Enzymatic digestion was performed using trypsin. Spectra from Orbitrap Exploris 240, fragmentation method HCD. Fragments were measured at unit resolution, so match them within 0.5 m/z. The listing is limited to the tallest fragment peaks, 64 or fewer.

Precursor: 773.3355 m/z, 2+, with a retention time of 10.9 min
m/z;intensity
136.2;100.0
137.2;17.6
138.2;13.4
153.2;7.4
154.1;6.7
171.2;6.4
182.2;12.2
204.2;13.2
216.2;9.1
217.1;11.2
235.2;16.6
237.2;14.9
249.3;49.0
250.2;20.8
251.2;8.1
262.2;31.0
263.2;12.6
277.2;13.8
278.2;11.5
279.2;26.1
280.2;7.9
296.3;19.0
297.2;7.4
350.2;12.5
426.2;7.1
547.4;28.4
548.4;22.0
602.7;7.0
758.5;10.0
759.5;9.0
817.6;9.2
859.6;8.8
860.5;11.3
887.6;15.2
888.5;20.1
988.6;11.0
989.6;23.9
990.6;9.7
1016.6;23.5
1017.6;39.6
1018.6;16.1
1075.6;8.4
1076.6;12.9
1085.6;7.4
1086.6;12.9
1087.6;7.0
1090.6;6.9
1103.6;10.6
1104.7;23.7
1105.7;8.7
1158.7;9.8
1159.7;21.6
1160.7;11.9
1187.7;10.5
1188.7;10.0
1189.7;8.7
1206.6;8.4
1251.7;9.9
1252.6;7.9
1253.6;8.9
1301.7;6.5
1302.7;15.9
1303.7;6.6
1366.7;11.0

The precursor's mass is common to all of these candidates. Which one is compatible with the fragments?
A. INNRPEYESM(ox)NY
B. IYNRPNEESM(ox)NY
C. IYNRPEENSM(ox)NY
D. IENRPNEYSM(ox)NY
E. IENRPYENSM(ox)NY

Candidate B. Matches among the b and y ions: 6 for A, 8 for B, 6 for C, 6 for D and 6 for E.

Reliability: near certain, 99%
Peak labels: 136.2 [Y immonium] | 249.3 [a2] | 547.4 [b4] | 279.2 [y2-NH3] | 1016.6 [b8] | 296.3 [y2] | 887.6 [b7] | 277.2 [b2] | 1086.6 [b9-NH3] | 182.2 [y1] | 988.6 [a8] | 1103.6 [b9] | 758.5 [b6] | 859.6 [a7] | 1075.6 [a9] | 1085.6 [b9-H2O] | 426.2 [y3-NH3] | 1087.6 [b9-NH3 isotope]